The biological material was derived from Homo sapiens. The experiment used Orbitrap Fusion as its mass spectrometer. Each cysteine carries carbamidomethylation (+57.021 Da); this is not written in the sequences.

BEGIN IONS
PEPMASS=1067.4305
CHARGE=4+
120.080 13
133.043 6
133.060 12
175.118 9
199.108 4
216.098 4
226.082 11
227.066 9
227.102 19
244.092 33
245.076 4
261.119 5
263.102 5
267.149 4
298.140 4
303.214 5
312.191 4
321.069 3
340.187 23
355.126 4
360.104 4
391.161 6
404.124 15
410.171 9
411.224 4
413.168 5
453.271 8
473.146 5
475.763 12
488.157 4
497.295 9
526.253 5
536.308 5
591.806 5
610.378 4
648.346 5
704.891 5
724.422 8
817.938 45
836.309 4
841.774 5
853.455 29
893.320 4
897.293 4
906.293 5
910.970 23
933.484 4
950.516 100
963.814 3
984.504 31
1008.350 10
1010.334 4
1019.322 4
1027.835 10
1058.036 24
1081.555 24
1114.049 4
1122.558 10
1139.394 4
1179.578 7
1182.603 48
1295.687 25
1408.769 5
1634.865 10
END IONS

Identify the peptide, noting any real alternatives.
DQCCSGKGDMS(ph)DEDDENEFFDAPEIITMPENLGHKR - 98%

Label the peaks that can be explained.
y1 at 175.12, y2 at 303.21, y4 at 497.30, y5 at 610.38, y6 at 724.42, y7 at 853.46, y8 at 950.52, y8(2+) at 475.76, y9 at 1081.56, y10 at 1182.60, y10(2+) at 591.81, y11 at 1295.69, y11(2+) at 648.35, y12 at 1408.77, y12(2+) at 704.89, y14 at 1634.87, y14(2+) at 817.94, y16(2+) at 910.97, y17(2+) at 984.50, y18(2+) at 1058.04, y19(2+) at 1122.56, y20(2+) at 1179.58, b2 at 244.09, b3 at 404.12, b7 at 836.31, b8 at 893.32, b9 at 1008.35, b10 at 1139.39, y8-17 at 933.48, y19-17(2+) at 1114.05, b2-18 at 226.08, b2-17 at 227.07, b15-98(2+) at 841.77, b16-98(2+) at 906.29, b18-98(2+) at 1027.84, a2 at 216.10, PE-28 internal at 199.11, PE internal at 227.10, DE internal at 245.08, FD internal at 263.10, APE internal at 298.14, CC internal at 321.07, PEI internal at 340.19, DED internal at 360.10, NEF internal at 391.16, FFD internal at 410.17, APEI internal at 411.22, DAPE internal at 413.17, PEII internal at 453.27, DENE internal at 488.16, imm. F at 120.08, imm. C(cam) at 133.04

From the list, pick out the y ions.
y1, y2, y4, y5, y6, y7, y8, y9, y10, y11, y12, y14, y16, y17, y18, y19 and y20.

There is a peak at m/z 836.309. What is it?
That peak, m/z 836.309, is b7: the first 7 residues (DQCCSGK), charge 1+.

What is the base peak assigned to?
The ion y8 gives the peak at m/z 950.516; it corresponds to the last 8 residues (PENLGHKR), charge 1+.

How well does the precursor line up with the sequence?
Taking 1067.4313 as the calculated m/z, the error equals -0.7 ppm.